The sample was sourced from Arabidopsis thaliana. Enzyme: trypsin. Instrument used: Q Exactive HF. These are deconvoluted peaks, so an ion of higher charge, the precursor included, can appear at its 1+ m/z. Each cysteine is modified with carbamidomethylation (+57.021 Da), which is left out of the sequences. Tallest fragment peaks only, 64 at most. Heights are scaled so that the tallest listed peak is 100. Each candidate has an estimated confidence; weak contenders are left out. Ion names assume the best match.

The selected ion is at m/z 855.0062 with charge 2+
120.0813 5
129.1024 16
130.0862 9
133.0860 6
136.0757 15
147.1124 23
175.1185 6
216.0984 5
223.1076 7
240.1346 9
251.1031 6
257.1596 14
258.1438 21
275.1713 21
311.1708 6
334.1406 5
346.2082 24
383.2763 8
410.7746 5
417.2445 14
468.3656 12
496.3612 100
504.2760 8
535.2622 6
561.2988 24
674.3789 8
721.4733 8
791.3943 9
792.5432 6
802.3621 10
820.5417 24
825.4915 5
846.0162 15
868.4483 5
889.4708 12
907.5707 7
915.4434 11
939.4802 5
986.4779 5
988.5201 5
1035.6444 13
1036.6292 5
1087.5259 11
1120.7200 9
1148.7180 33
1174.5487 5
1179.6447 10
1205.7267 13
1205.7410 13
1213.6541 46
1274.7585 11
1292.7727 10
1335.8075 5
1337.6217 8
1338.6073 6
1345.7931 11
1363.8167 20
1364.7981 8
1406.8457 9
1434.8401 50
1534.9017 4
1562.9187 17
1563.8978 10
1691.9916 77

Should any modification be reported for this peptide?
No modifications to list.

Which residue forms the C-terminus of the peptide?
Residue: lysine (K).

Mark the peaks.
129.1024 = y1-H2O, 130.0862 = y1-NH3, 147.1124 = y1, 216.0984 = SQ internal, 257.1596 = y2-H2O, 258.1438 = y2-NH3, 275.1713 = y2, 346.2082 = y3, 383.2763 = b3, 417.2445 = y4, 468.3656 = a4, 496.3612 = b4, 504.2760 = y5, 561.2988 = y6, 674.3789 = y7, 721.4733 = b6, 792.5432 = a7, 820.5417 = b7, 889.4708 = y9, 907.5707 = b8, 1035.6444 = b9, 1120.7200 = a10, 1148.7180 = b10, 1205.7410 = b11, 1213.6541 = y12, 1274.7585 = b12-H2O, 1292.7727 = b12, 1335.8075 = a13, 1345.7931 = b13-H2O, 1363.8167 = b13, 1406.8457 = a14, 1434.8401 = b14, 1534.9017 = y15-H2O, 1562.9187 = b15

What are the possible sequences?
RLLIPQVSQLGSAAQK
Confidence: 0.99
Other candidates: none close

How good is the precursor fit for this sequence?
With a calculated m/z of 855.0071, the error comes to -1.0 ppm.

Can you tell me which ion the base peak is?
Peak m/z 496.3612 -> b4: the first 4 residues (RLLI), charge 1+.

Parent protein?
Transcriptional corepressor SEUSS (SEU, Q8W234), residues 468 to 483; number of other genes with the same peptide: 5.

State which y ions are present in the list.
y1, y2, y3, y4, y5, y6, y7, y9 and y12.